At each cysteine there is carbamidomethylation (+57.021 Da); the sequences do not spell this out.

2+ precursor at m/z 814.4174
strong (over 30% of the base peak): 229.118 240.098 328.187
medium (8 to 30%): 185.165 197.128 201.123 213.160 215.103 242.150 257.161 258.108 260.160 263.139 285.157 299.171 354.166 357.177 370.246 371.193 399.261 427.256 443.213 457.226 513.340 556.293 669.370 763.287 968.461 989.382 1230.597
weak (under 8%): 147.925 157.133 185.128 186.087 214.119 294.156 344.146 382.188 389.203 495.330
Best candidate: IAGGVGGSCTVIVGHPF (near certain, 99%)
Calculated monoisotopic mass: 1626.8188 Da | Mass error: +0.9 ppm | Source protein: Protein dif-1 (dif-1, Q27257) | Species: Caenorhabditis elegans | Observed mass: 1626.820 Da | Order not fixed by the main ion series: I1-A2, G6-V11, G14-H15, P16-F17
Peak assignments: 157.133 [a2], 185.128 [b2], 186.087 [internal-AGG], 214.119 [internal-GGV], 242.150 [b3], 263.139 [y2], 285.157 [internal-AGGV], 294.156 [internal-VGH], 299.171 [b4], 382.188 [y3-H2O], 457.226 [y4], 556.293 [y5], 669.370 [y6], 1230.597 [y12]

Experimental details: Sample: Caenorhabditis elegans. The study asks whether the disordered C-terminal domain of the synaptonemal complex protein SYP-4 carries phosphorylation sites that regulate meiotic crossovers in C. elegans. HA-tagged SYP-4 was immunoprecipitated from meiotic nuclei of synchronised young adults (three biological replicates; two trypsin-digested, one chymotrypsin-digested) and analysed for phosphosites. There are no treatment or genotype comparisons. Conditions of this sample: strain: syp-4::ha(ie29); gfp::cosa-1(meIs8); genotype: HA-tagged SYP-4, GFP-tagged COSA-1; material: meiotic nuclei from germline; time: young adult (48 hours after L1); medium: peptone-enriched nematode growth medium with E. coli OP50; treatment: bait: anti-HA antibody (SYP-4::HA); extract: anti-HA immunoprecipitation, in-gel digestion. The protease here was chymotrypsin.